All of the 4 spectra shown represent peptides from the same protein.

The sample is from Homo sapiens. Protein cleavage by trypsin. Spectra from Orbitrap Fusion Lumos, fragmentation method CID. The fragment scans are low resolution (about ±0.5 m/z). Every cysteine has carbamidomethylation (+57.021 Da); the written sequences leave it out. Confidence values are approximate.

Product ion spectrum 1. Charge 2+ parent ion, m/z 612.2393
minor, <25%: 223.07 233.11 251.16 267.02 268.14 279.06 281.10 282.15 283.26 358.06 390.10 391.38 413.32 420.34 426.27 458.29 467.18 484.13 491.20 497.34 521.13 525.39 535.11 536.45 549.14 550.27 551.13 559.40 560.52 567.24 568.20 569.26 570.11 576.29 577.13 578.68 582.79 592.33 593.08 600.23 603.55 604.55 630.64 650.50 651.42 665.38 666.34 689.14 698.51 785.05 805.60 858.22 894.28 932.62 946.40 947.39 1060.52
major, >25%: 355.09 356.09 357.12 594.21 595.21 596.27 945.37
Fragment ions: a(2) at 251.16 | b(2) at 279.06 | y(3)-H2O at 357.12 | y(3)-H2O M+1 at 358.06 | y(4) at 535.11 | b(5) at 689.14 | y(6) at 858.22 | y(7) at 945.37 | y(7) M+1 at 946.40 | y(8) at 1060.52
Best hit: YDSCYCVEK, 98%

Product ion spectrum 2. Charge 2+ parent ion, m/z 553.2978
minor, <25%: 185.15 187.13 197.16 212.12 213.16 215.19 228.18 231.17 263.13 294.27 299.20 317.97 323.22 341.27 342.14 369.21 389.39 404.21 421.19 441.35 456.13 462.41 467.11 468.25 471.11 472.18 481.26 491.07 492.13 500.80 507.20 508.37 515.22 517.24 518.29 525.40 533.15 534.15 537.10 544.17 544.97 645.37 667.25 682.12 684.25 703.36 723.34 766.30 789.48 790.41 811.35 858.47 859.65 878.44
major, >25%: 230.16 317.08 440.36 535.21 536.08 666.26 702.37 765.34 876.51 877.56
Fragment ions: y(2)-H2O at 212.12 | b(2) at 228.18 | y(2) at 230.16 | y(3)-H2O at 299.20 | y(3) at 317.08 | b(3)-H2O at 323.22 | b(3) at 341.27 | y(4) at 404.21 | b(4) at 440.36 | b(4) M+1 at 441.35 | p-H2O^2 at 544.17 | y(6) at 666.26 | y(6) M+1 at 667.25 | b(6) at 702.37 | b(6) M+1 at 703.36 | y(7) at 765.34 | y(7) M+1 at 766.30 | b(7) at 789.48 | b(7) M+1 at 790.41 | b(8)-H2O at 858.47 | b(8)-H2O M+1 at 859.65 | b(8) at 876.51 | b(8) M+1 at 877.56
Best hit: KVIVDFSSPN, 99%

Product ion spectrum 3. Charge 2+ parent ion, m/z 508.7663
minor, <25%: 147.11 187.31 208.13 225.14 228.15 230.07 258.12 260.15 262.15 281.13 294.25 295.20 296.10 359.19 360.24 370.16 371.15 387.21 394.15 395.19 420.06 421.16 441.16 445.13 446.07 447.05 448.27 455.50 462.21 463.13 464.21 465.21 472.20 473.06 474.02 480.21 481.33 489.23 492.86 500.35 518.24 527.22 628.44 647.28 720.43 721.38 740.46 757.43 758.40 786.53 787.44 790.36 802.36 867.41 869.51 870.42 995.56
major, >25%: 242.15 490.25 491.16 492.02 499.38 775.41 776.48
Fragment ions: y(1) at 147.11 | b(2)-NH3 at 225.14 | b(2) at 242.15 | y(2) at 260.15 | b(3) at 370.16 | b(4) at 499.38 | y(4) at 518.24 | b(5) at 628.44 | y(5) at 647.28 | b(6)-NH3 at 740.46 | b(6) at 757.43 | y(6)-NH3 at 758.40 | y(6) at 775.41 | y(6) M+1 at 776.48
Best hit: LQQEEEIK, 99%

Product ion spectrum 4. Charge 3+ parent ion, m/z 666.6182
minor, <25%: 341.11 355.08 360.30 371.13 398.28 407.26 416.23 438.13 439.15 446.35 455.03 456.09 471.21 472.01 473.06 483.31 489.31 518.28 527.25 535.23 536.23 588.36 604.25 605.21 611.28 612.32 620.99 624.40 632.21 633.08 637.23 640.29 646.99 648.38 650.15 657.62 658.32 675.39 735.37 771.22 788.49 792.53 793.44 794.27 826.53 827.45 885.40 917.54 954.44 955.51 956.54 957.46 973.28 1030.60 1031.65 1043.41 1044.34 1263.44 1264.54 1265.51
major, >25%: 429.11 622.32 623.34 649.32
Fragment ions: y(3) at 407.26 | b(4) at 483.31 | y(4)-NH3 at 518.28 | y(4) at 535.23 | y(4) M+1 at 536.23 | b(5) at 611.28 | b(5) M+1 at 612.32 | y(5) at 622.32 | y(5) M+1 at 623.34 | b(11)^2 at 632.21 | y(6) at 735.37 | b(6) at 771.22 | y(7) at 792.53 | y(7) M+1 at 793.44 | b(7) at 885.40 | b(16)-H2O^2 or y(16)-NH3^2 at 917.54 | y(8) at 955.51 | y(8) M+1 at 956.54 | b(9) at 1043.41 | b(9) M+1 at 1044.34 | b(11) at 1263.44 | b(11) M+1 at 1264.54
Best hit: FGDYQCNSAM(+31.99)GISQM(+15.99)LK, 90%

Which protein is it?
Arginine--tRNA ligase, cytoplasmic (RARS1, P54136).

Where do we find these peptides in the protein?
LQQEEEIK (13-20), FGDYQCNSAMGISQMLK (110-126), KVIVDFSSPN (193-202), YDSCYCVEK (612-620).

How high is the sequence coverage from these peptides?
That is 44 of 660 residues, so 7%.